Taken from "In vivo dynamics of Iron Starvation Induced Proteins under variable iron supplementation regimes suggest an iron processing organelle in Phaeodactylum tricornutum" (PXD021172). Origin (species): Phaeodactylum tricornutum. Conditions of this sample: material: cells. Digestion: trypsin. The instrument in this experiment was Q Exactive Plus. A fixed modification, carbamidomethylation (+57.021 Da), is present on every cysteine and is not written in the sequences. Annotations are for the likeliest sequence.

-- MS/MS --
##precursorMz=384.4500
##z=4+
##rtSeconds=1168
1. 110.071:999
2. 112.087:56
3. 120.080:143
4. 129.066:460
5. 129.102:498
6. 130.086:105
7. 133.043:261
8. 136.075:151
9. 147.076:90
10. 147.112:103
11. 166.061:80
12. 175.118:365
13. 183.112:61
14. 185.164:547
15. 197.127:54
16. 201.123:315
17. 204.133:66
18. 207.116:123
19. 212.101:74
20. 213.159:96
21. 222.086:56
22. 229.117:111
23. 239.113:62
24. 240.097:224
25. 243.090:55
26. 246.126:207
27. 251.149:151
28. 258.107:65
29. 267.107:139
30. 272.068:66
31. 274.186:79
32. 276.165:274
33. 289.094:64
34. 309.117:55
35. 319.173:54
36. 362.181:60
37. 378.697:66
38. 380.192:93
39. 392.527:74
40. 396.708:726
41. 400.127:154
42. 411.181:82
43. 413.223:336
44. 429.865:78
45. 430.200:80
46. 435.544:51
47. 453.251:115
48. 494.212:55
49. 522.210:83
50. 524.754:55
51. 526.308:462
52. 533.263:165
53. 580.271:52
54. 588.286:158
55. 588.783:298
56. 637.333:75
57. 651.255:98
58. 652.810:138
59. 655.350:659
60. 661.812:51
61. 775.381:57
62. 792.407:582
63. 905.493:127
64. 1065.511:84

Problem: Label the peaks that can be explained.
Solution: {"y_1": 175.118, "y_2": 276.165, "y_3": 413.223, "y_3++": 207.116, "y_4": 526.308, "y_5": 655.350, "y_6": 792.407, "y_6++": 396.708, "y_7": 905.493, "y_7++": 453.251, "y_8++": 533.263, "y_10++": 661.812, "b_2": 213.159, "y_5-H2O": 637.333, "y_5-H2O++": 319.173, "y_6-NH3": 775.381, "y_8-NH3++": 524.754, "y_9-H2O++": 588.286, "y_9-NH3++": 588.783, "y_10-H2O++": 652.810, "a_2": 185.164, "parent-NH3++++": 380.192, "internal-VE-CO": 201.123, "internal-VE": 229.117, "internal-HT": 239.113, "internal-EQ-H2O": 240.097, "internal-IH": 251.149, "internal-EQ": 258.107, "internal-HE": 267.107, "internal-QC": 289.094, "internal-CIH": 411.181, "Imm-H": 110.071, "Imm-R-NH3": 112.087, "Imm-C(cam)": 133.043}

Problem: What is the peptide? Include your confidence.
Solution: IVEQCIHELHTR (secure)